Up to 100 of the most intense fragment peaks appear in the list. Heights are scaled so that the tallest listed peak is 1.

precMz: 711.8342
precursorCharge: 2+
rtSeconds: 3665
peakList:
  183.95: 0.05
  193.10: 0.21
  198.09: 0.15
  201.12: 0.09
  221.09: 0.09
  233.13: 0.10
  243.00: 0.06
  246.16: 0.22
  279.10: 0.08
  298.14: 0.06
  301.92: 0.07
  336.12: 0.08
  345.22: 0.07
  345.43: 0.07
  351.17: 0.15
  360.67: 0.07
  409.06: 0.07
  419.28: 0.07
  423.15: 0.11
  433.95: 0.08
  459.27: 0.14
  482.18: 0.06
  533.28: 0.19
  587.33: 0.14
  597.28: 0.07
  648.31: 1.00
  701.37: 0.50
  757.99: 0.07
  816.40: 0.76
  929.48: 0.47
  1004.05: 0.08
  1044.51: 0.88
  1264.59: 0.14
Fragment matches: 1044.51 = y9; 816.40 = y7; 701.37 = y6; 929.48 = y8; 246.16 = y2; 193.10 = int GY-28; 198.09 = b3-18; 1264.59 = y11; 587.33 = y5; 459.27 = y4; 423.15 = int SGYD; 221.09 = int GY; 336.12 = int GYD; 279.10 = int YD; 345.22 = y3
Leading candidate: ASGYDLDNQNVAR, probability 0.99
Modifications: none
Formula: C58H91N19O23
Calculated mass: 1421.6535 Da
Explained intensity: 62%
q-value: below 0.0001

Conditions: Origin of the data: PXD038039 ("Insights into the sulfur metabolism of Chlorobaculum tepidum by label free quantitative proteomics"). The specimen is from Chlorobaculum tepidum TLS. Lysis in S-TRAP buffer, TCEP/IAA, S-TRAP digestion, C18 desalting; nanoLC (C18, 45 min gradient for globules, 180 min for cells) on Orbitrap Fusion Lumos, DDA, HCD. Recorded for this sample: material: whole cell lysate; time: 20 hours post incubation. Enzymatic digestion was performed using trypsin. Fragmentation = HCD.